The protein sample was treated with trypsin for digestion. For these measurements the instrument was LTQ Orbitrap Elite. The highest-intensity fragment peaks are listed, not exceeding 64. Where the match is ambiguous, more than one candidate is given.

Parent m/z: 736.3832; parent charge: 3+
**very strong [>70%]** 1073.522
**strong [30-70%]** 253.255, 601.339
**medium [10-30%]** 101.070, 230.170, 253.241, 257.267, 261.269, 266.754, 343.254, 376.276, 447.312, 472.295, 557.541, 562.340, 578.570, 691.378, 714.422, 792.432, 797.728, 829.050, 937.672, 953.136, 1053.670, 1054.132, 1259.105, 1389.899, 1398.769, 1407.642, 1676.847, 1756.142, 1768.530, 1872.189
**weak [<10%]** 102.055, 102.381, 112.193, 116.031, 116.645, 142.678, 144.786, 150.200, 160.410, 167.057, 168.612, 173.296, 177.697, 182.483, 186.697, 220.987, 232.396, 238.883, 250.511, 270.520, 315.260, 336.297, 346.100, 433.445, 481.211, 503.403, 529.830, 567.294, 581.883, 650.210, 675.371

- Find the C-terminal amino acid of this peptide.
  Lysine [K].

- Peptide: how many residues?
  Peptide length = 15 residues.

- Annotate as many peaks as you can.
  - 1073.52: b7+
- 601.34: b3+
- 714.42: b4+
- 376.28: y1+
- 447.31: y2+
- 230.17: cleaved tag
- 691.38: y4+
- 472.30: b2+
- 562.34: y3+
- 101.07: imm. Q
- 343.25: b1+
- 792.43: y5+
- 102.06: imm. E
- 315.26: a1+

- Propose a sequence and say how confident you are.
    [+229.1629]-IEELEDDLQTTEDAK[+229.1629] (99%)

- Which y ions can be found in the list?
  y1, y2, y3, y4 and y5.

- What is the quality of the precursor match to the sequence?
  +0.9 ppm, based on a calculated m/z of 736.3826.

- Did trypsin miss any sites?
  Missed cleavages: none.